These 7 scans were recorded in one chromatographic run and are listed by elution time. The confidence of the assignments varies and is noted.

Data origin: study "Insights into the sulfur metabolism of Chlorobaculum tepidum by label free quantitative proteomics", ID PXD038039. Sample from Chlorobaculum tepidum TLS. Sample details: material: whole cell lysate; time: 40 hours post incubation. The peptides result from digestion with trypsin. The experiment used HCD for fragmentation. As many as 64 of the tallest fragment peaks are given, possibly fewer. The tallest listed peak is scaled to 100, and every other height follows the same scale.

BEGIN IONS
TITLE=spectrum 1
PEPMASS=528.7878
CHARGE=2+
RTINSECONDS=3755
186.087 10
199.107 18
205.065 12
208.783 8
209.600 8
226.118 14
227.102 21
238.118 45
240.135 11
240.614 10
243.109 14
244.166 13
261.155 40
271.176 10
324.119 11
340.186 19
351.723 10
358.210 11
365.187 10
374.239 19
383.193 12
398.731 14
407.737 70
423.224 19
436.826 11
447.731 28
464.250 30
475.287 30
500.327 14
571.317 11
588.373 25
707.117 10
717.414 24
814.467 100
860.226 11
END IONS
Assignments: 186.09: internal-AN, 199.11: internal-PE-CO, 227.10: internal-PE, 243.11: b3+, 261.16: y2+, 340.19: internal-PEL, 374.24: y3+, 398.73: y7-H2O++, 407.74: y7++, 475.29: y4+, 588.37: y5+, 717.41: y6+, 814.47: y7+
Assignment: GANPELTINK (0.99)
Formula: C45H77N13O16; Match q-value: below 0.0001; Order taken from the database: G1-N3, N9-K10

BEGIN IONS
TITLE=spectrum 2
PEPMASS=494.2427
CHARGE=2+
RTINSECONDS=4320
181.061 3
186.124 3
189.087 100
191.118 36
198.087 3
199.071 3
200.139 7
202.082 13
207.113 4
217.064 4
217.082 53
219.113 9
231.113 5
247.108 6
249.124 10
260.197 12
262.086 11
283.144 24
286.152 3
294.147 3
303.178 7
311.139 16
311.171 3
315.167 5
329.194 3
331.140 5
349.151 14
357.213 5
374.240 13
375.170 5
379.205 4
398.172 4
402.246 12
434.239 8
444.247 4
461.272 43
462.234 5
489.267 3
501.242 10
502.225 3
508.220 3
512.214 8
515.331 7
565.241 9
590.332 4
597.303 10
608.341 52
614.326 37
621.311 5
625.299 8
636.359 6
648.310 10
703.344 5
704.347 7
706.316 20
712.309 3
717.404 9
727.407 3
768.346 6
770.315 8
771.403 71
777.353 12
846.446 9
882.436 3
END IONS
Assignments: 189.09: a2+, 199.07: b2-H2O+, 202.08: internal-SN, 217.08: b2+, 260.20: y2+, 283.14: internal-YF-CO, 311.14: internal-YF, 315.17: internal-SNI, 331.14: internal-FSN-H2O, 349.15: internal-FSN, 357.21: y3-NH3+, 374.24: y3+, 398.17: internal-YFS, 444.25: y4-NH3+, 461.27: y4+, 462.23: internal-FSNI, 512.21: internal-YFSN, 590.33: y5-H2O+, 608.34: y5+, 771.40: y6+, 882.44: y7-H2O+
Assignment: SEYFSNIK (0.99)
Formula: C45H66N10O15; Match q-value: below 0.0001; Order taken from the database: S1-E2, I7-K8
Likely co-fragmented peptide: M(ox)NIPDNLR (2+), giving 262.09: b2+, 375.17: b3+, 402.25: y3+, 614.33: y5+, 727.41: y6+

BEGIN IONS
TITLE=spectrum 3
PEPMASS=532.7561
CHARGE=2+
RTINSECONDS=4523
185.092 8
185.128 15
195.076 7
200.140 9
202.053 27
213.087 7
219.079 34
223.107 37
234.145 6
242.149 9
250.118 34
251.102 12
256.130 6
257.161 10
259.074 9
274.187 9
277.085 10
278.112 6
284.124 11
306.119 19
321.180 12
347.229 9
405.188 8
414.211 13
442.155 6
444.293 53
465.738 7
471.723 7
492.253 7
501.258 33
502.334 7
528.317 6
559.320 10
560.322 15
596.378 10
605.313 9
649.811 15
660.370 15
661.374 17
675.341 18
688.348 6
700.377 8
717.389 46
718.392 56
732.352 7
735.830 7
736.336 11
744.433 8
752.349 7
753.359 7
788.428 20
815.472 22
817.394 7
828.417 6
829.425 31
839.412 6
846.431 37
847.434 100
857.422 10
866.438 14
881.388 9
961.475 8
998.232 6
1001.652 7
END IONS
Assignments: 213.09: b2-CH4SO+, 259.07: b2-H2O+, 277.09: b2+, 560.32: y5+, 675.34: y6+, 788.43: y7+
Assignment: (ac)-M(ox)SLDNNKGK (0.90)
Formula: C42H73N13O17S; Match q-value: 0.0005; Order taken from the database: M1-S2, N5-K9

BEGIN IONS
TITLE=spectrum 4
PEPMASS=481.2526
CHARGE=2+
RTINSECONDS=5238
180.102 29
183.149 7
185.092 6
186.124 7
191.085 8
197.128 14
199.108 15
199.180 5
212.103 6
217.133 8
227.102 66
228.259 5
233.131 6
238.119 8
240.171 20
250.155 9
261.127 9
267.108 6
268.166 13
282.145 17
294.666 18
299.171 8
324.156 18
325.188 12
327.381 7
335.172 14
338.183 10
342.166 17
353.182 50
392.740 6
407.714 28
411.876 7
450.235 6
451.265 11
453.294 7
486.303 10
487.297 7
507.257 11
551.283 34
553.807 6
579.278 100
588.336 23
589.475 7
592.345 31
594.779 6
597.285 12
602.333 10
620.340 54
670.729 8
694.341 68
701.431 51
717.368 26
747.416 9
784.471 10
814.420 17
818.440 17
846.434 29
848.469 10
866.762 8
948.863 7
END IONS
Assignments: 227.10: y2-H2O+, 240.17: a3+, 250.16: b3-H2O+, 268.17: b3+, 282.15: internal-PPS, 324.16: y3-H2O+, 342.17: y3+, 353.18: internal-PPSA, 450.24: internal-PPSAP, 579.28: y6-H2O+, 592.35: a7+, 597.29: y6+, 602.33: b7-H2O+, 620.34: b7+, 694.34: y7+, 818.44: a9+, 846.43: b9+
Assignment: GPIPPSAPEP (0.90)
Formula: C44H68N10O14; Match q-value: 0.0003; Order taken from the database: G1-I3, P5-A7, P8-E9

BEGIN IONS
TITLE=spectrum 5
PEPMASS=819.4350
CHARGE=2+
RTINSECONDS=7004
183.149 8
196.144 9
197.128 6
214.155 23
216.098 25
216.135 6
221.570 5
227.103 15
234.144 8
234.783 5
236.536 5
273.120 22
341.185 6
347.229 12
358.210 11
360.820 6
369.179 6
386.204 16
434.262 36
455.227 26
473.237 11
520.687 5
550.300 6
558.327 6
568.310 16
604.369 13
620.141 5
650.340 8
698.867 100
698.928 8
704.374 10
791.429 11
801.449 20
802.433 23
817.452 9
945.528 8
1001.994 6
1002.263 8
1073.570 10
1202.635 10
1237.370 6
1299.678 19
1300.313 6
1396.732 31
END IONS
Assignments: 214.16: a2+, 227.10: internal-PE, 273.12: y2-NH3+, 650.34: y11++, 698.87: y12++, 704.37: y6+, 817.45: y7+, 945.53: y8+, 1073.57: y9+, 1202.64: y10+, 1299.68: y11+, 1396.73: y12+
Assignment: QIPPEQQIIFGPDR (0.99)
Formula: C74H116N20O22; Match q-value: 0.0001; Order taken from the database: Q1-I2, I9-R14

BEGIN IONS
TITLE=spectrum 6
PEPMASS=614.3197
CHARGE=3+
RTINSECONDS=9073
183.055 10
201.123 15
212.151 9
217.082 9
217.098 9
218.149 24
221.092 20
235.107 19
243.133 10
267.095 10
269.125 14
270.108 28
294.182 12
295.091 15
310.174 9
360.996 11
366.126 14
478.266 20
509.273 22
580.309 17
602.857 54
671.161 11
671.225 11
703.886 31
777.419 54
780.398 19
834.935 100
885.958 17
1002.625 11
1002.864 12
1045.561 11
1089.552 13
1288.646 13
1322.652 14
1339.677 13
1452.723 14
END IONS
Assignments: 201.12: y2-NH3+, 217.08: internal-TD, 217.10: internal-FS-H2O, 218.15: y2+, 221.09: internal-GY, 235.11: internal-FS, 243.13: internal-EL, 270.11: b3-H2O+, 509.27: y5+, 580.31: y6+, 602.86: y11++, 703.89: y13++, 777.42: y14++, 834.94: y15++
Assignment: ATDFSDIRELIAAGYAK (0.90)
Formula: C82H129N21O27; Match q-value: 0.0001; Order taken from the database: A1-T2, S5-D6, I7-I11, A13-Y15, A16-K17

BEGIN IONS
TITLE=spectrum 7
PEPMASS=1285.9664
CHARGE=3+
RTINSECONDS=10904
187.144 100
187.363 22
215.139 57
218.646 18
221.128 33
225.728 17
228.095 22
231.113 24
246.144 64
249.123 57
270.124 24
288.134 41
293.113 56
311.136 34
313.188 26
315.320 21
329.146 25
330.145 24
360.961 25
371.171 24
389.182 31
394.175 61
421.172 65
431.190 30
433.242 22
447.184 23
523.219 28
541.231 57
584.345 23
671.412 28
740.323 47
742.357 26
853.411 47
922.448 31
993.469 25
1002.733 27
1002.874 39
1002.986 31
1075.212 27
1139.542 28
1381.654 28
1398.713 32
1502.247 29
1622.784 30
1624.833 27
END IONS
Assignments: 221.13: a2+, 231.11: b2-H2O+, 246.14: y2+, 249.12: b2+, 311.14: internal-EQA-H2O, 313.19: internal-QAL, 329.15: internal-EQA, 371.17: internal-TWT-H2O, 389.18: internal-TWT, 394.18: b3-H2O+, 421.17: internal-YEQ, 523.22: b4-H2O+, 541.23: b4+, 740.32: b6+, 853.41: b7+, 993.47: b9-H2O+, 1139.54: b10+, 1502.25: y28++
Assignment: FTYEQALSAQIDKAQEKGEGTLEELLAGNSTWTIN (0.60)